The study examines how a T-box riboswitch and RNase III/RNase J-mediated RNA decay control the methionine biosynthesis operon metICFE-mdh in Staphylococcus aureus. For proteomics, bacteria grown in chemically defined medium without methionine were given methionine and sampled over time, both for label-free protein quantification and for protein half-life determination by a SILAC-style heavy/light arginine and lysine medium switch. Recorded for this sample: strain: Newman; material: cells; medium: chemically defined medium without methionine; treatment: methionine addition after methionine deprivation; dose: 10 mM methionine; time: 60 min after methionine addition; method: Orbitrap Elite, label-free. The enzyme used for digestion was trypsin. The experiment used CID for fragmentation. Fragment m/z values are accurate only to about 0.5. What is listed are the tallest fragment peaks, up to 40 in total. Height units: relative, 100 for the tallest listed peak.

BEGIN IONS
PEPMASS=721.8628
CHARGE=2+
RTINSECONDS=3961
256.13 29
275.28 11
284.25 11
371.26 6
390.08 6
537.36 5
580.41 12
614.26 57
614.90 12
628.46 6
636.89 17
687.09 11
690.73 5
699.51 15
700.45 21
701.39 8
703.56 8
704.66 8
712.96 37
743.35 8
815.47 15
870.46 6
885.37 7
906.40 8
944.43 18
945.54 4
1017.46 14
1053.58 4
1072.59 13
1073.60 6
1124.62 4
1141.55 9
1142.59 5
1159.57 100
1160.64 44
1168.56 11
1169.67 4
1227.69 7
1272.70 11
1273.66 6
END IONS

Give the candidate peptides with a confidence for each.
(cam)-ILSQEDYFDKK (confidence 0.85)

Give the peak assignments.
a(2) 256.13
y(2) 275.28
b(2) 284.25
b(3) 371.26
y(4) 537.36
y(9)(2+) 580.41
b(5) 628.46
y(10)(2+) 636.89
y(5) 700.45
y(5) iso1 701.39
precursor-H2O(2+) 712.96
b(6) 743.35
y(6) 815.47
b(7) 906.40
y(7) 944.43
y(7) iso1 945.54
b(8) 1053.58
y(8) 1072.59
y(8) iso1 1073.60
y(9)-H2O 1141.55
y(9) 1159.57
y(9) iso1 1160.64
b(9) 1168.56
b(9) iso1 1169.67
y(10) 1272.70
y(10) iso1 1273.66

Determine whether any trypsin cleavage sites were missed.
Cleavage was missed after K10, for a total of 1.

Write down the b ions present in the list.
b2, b3, b5, b6, b7, b8 and b9.

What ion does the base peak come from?
The ion observed at m/z 1159.57 is y(9). It represents the last 9 residues (SQEDYFDKK), charge 1+.

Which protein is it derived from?
Transcriptional regulator SarA (sarA, A6QES8), residues 73 to 83.